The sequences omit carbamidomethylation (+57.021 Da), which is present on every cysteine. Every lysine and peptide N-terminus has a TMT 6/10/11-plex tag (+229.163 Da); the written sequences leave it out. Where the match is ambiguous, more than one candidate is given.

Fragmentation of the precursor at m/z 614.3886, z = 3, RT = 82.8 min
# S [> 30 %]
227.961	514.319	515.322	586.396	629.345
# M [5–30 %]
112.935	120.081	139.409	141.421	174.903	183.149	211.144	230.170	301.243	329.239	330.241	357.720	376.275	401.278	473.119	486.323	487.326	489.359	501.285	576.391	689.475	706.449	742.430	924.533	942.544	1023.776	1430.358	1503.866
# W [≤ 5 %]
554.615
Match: VGQDIISPIISIK [99%]
Molecular formula: C79[13C]8H151N17[15N]2O23
Mass error: +0.0 ppm
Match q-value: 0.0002
Precursor neutral mass: 1840.144 Da
Annotation:
intact tag: 230.170
a1: 301.243
b1: 329.239
y1: 376.275
a3: 486.323
y2: 489.359
b3: 514.319
y3: 576.391
b4: 629.345
y4: 689.475
b5: 742.430
b7-H2O: 924.533
b7: 942.544

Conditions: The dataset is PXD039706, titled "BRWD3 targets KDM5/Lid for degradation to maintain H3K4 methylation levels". The sample material stems from Drosophila melanogaster. Recorded for this sample: material: embryos; time: 18-24 h after egg laying; extract: anti-HA immunoprecipitation; mixed conditions: BRWD3-HA IP and Oregon-R control IP, 3 replicates each. Cleavage enzyme: trypsin. MS/MS on Orbitrap Fusion, fragmentation by HCD.